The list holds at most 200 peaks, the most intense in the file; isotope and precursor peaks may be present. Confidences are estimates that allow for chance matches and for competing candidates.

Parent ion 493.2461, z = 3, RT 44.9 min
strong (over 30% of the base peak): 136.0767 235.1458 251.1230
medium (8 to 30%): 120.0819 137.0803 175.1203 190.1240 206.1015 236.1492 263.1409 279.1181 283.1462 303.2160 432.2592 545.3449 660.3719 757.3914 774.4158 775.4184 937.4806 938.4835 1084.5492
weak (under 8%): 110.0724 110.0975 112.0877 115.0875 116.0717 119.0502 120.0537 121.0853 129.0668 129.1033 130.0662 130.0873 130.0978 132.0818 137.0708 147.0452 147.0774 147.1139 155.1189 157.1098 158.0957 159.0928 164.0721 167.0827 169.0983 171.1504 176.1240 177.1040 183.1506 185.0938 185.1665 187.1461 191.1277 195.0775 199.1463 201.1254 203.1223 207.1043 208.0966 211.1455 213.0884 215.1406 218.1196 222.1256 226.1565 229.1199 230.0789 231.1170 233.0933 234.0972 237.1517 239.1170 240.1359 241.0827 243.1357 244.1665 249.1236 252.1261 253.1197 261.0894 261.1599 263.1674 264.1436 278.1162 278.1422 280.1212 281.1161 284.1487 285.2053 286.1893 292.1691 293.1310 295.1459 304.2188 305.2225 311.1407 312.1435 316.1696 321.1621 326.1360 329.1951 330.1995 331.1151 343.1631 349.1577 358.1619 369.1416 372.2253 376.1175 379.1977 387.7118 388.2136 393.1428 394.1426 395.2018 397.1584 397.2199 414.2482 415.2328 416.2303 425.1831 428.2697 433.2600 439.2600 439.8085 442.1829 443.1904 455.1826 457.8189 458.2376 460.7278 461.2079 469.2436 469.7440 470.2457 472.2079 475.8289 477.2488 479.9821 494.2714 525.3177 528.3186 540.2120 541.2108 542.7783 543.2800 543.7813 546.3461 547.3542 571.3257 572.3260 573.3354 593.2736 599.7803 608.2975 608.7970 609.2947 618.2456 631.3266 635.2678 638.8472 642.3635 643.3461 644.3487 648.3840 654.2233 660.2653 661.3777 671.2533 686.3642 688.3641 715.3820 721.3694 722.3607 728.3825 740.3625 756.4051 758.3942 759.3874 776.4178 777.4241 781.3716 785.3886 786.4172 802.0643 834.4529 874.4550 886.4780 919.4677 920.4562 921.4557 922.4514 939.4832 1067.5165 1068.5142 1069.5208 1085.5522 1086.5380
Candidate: YVMFYNDIEKR (99%)
Elemental formula: C68H100N16O19S
Precursor error: +6.3 ppm
Share of listed intensity explained: 85%
Cleavages seen: 9 of 10
Protein: Acyl-coenzyme A thioesterase THEM4 (THEM4, Q5T1C6)
Protein positions: 123-133
Peak labels: {"112.0877": "imm R-NH3", "120.0819": "imm F", "121.0853": "imm F isotope", "136.0767": "imm Y", "137.0803": "imm Y isotope", "157.1098": "y1-H2O", "158.0957": "y1-NH3", "175.1203": "y1", "176.1240": "y1 isotope", "201.1254": "int DI-CO", "203.1223": "int VM-CO", "215.1406": "int IE-CO", "229.1199": "int DI", "230.0789": "int ND", "231.1170": "int VM", "235.1458": "a2", "236.1492": "a2 isotope", "237.1517": "a2 2nd isotope", "243.1357": "int IE", "251.1230": "int MF-CO", "252.1261": "int MF-CO isotope", "263.1409": "b2", "264.1436": "b2 isotope", "278.1162": "int YN", "279.1181": "int MF", "280.1212": "int MF isotope", "283.1462": "int FY-CO", "284.1487": "int FY-CO isotope", "285.2053": "y2-H2O", "286.1893": "y2-NH3", "303.2160": "y2", "304.2188": "y2 isotope", "305.2225": "y2 2nd isotope", "311.1407": "int FY", "312.1435": "int FY isotope", "343.1631": "int NDI", "358.1619": "int DIE", "379.1977": "y6-NH3++", "387.7118": "y6++", "388.2136": "y6++ isotope", "393.1428": "int YND", "394.1426": "int YND isotope", "414.2482": "y3-H2O", "415.2328": "y3-NH3", "425.1831": "int FYN", "432.2592": "y3", "433.2600": "y3 isotope", "442.1829": "int MFY", "443.1904": "int MFY isotope", "460.7278": "y7-NH3++", "469.2436": "y7++", "469.7440": "y7++ isotope", "470.2457": "y7++ 2nd isotope", "472.2079": "int NDIE", "528.3186": "y4-NH3", "540.2120": "int FYND", "541.2108": "int FYND isotope", "542.7783": "y8++", "543.2800": "y8++ isotope", "543.7813": "y8++ 2nd isotope", "545.3449": "y4", "546.3461": "y4 isotope", "547.3542": "y4 2nd isotope", "599.7803": "y9-NH3++", "608.2975": "y9++", "608.7970": "y9++ isotope", "609.2947": "y9++ 2nd isotope", "642.3635": "y5-H2O", "643.3461": "y5-NH3", "644.3487": "y5-NH3 isotope", "660.3719": "y5", "661.3777": "y5 isotope", "756.4051": "y6-H2O", "757.3914": "y6-NH3", "758.3942": "y6-NH3 isotope", "774.4158": "y6", "775.4184": "y6 isotope", "776.4178": "y6 2nd isotope", "777.4241": "y6 3rd isotope", "919.4677": "y7-H2O", "920.4562": "y7-NH3", "921.4557": "y7-NH3 isotope", "922.4514": "y7-NH3 2nd isotope", "937.4806": "y7", "938.4835": "y7 isotope", "939.4832": "y7 2nd isotope", "1067.5165": "y8-NH3", "1068.5142": "y8-NH3 isotope", "1069.5208": "y8-NH3 2nd isotope", "1084.5492": "y8", "1085.5522": "y8 isotope"}

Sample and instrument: This sample is of Homo sapiens origin. Fragmented using HCD.